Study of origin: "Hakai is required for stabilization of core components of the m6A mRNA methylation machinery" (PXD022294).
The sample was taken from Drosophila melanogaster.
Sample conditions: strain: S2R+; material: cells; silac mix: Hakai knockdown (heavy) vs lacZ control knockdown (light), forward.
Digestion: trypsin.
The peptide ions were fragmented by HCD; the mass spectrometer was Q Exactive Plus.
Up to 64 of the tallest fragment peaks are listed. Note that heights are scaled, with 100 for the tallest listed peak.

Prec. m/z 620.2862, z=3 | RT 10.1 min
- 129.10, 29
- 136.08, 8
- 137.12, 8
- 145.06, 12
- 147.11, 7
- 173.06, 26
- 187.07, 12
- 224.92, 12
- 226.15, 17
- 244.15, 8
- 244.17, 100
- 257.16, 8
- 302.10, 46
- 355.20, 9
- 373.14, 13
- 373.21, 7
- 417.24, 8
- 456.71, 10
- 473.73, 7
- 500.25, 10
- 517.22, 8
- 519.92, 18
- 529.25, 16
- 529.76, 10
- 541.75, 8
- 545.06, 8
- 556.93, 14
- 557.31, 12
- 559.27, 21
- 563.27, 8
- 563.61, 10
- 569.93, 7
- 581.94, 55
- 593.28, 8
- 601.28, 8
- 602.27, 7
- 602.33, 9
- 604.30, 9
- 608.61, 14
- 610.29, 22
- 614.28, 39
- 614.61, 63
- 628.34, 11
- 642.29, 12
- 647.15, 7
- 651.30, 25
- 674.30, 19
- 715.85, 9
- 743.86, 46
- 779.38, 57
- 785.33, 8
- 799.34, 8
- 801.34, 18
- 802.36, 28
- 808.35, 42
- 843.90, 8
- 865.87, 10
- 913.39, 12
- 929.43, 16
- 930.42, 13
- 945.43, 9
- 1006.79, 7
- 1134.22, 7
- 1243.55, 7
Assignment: DGEAGKQDKQQDGEEPK
Match confidence: 0.99
Modifications: none
Error: +1.5 ppm
Explained intensity: 76%
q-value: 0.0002
Protein's organism: Drosophila melanogaster
Order not shown by the fragments: G5-K6, Q7-D8, G13-E14
Labelled peaks: 244.17: y2, 614.61: parent-NH3+++, 779.38: y14++, 581.94: y16+++, 302.10: b3, 743.86: y13++, 808.35: b15++, 614.28: parent-H2O+++, 129.10: y1-H2O, 802.36: y7, 173.06: b2, 651.30: y11++, 559.27: y5, 674.30: y6, 519.92: y14+++, 801.34: b8, 226.15: y2-H2O, 529.25: b10++, 929.43: b9, 373.14: b4, 930.42: y8, 642.29: y11-H2O++, 145.06: a2, 913.39: y8-NH3, 187.07: int GE, 456.71: b9-NH3++, 500.25: int QDKQ, 529.76: y9++, 355.20: y3-H2O, 593.28: b11++, 843.90: y15++, 785.33: y7-NH3, 257.16: int KQ, 799.34: b15-H2O++, 147.11: y1, 373.21: y3